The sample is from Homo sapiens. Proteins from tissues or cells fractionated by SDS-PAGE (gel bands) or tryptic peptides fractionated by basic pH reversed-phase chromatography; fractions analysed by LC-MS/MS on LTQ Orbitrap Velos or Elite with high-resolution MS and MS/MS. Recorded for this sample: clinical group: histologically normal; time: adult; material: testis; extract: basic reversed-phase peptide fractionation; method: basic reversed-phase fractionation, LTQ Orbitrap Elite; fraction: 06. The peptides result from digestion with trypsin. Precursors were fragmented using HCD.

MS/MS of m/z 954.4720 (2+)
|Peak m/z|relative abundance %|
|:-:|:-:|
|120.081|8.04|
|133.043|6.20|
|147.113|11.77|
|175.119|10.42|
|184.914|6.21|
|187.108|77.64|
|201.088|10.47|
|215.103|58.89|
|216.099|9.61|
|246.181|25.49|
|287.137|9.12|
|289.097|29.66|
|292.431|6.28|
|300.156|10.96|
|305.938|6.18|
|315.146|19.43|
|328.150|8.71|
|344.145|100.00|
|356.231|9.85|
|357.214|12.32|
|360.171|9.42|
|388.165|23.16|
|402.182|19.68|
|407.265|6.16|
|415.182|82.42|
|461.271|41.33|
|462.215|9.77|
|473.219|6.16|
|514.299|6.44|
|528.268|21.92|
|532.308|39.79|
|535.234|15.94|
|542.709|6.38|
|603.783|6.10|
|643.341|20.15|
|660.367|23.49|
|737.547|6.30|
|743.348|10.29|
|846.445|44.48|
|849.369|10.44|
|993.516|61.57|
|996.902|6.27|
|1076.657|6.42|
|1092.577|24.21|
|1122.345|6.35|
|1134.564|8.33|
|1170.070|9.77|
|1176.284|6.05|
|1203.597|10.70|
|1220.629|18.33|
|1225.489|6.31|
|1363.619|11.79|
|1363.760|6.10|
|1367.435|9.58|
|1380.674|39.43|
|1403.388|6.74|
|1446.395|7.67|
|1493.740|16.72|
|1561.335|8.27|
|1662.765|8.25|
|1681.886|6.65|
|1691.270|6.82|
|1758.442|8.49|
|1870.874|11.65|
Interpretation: DVEALC[Carbamidomethyl]QVFWQASQVK
Estimated confidence: 99%
Modified residues: carbamidomethylation on C6
Chemical formula: C85H130N22O26S
Monoisotopic mass: 1906.9247 Da
Precursor error: +2.5 ppm
Matched intensity: 78%
From protein: Transketolase-like protein 1 (TKTL1, P51854)
Species: Homo sapiens
Measured neutral mass: 1906.929 Da
Residues the ladder does not order: D1-V2, S13-Q14
Peak labels: {"147.113": "y1+", "246.181": "y2+", "461.271": "y4+", "532.308": "y5+", "660.367": "y6+", "846.445": "y7+", "993.516": "y8+", "1092.577": "y9+", "1220.629": "y10+", "1380.674": "y11+", "215.103": "b2+", "344.145": "b3+", "415.182": "b4+", "528.268": "b5+", "1662.765": "b14+", "356.231": "y3-H2O+", "357.214": "y3-NH3+", "514.299": "y5-H2O+", "643.341": "y6-NH3+", "187.108": "a2+", "201.088": "internal EA", "216.099": "internal SQ", "287.137": "internal QAS", "289.097": "internal C[Carbamidomethyl]Q", "300.156": "internal VEA", "315.146": "internal WQ", "388.165": "internal C[Carbamidomethyl]QV", "402.182": "internal LC[Carbamidomethyl]Q", "462.215": "internal FWQ", "473.219": "internal ALC[Carbamidomethyl]Q", "535.234": "internal C[Carbamidomethyl]QVF", "120.081": "imm F", "133.043": "imm C(cam)"}